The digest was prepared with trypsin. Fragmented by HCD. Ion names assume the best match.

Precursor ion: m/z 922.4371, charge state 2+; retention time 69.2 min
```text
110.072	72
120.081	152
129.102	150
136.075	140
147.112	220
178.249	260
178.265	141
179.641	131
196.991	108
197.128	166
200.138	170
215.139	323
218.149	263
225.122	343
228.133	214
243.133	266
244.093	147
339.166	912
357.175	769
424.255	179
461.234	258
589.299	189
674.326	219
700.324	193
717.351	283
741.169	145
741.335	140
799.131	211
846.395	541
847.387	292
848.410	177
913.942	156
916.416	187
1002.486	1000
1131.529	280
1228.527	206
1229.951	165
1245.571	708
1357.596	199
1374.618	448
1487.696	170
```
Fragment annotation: 147.11: y1+ +K; 218.15: y2+ +A; 461.23: y4+ +DQ; 589.30: y5+ +Q; 717.35: y6+ +Q; 846.40: y7+ +E; 1002.49: y9+ +GV; 1131.53: y10+ +E; 1245.57: y11+ +N; 1374.62: y12+ +E; 1487.70: y13+ +L; 243.13: b2+ +EL; 357.18: b3+ +N; 129.10: y1-H2O+; 200.14: y2-H2O+; 700.32: y6-NH3+; 1357.60: y12-NH3+; 225.12: b2-H2O+; 339.17: b3-H2O+; 215.14: a2+; 228.13: internal LN; 244.09: internal EN
What it could be:
* ELNLENEGVEQQDQAK - 99%
Elemental formula: C75H122N22O32
Calculated mass: 1842.8595 Da
Precursor mass error: +0.1 ppm
Backbone bonds with an ion: 12 of 15
Neutral mass: 1842.860 Da
Order not shown by the fragments: E1-L2, G8-V9, D13-Q14